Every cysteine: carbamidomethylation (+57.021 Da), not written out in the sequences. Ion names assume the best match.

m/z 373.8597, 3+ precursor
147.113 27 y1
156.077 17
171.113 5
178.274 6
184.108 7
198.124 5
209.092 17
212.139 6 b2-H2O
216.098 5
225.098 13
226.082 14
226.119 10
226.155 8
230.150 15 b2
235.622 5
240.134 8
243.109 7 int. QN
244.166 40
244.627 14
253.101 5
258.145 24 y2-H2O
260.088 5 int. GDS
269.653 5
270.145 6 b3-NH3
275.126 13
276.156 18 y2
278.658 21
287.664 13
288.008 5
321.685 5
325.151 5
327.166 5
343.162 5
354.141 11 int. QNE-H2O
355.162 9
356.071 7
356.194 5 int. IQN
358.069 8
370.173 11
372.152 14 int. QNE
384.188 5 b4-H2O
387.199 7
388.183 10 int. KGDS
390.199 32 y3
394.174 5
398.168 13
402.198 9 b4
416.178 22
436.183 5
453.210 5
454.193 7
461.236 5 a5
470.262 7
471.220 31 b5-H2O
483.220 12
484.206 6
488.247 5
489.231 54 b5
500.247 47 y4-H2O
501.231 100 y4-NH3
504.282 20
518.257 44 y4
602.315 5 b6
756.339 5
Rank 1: TKGDSIQNEK [99%]
Mods: none
Formula: C45H78N14O19
Monoisotopic mass: 1118.5568 Da
Matched intensity: 54%
Bonds covered: 7 of 9
From protein: Breast cancer type 1 susceptibility protein (BRCA1, P38398)
Residues: 557-566
Organism: Homo sapiens
Residues whose order the peaks leave open: T1-K2, G3-D4

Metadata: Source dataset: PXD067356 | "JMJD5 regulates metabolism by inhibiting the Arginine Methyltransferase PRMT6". Species listed for the study: Homo sapiens and Mus musculus. Recorded for this sample: genotype: JMJD5 catalytically dead mutant. The protein sample was treated with trypsin for digestion. For these measurements the instrument was Orbitrap Fusion Lumos and fragmentation was done by HCD.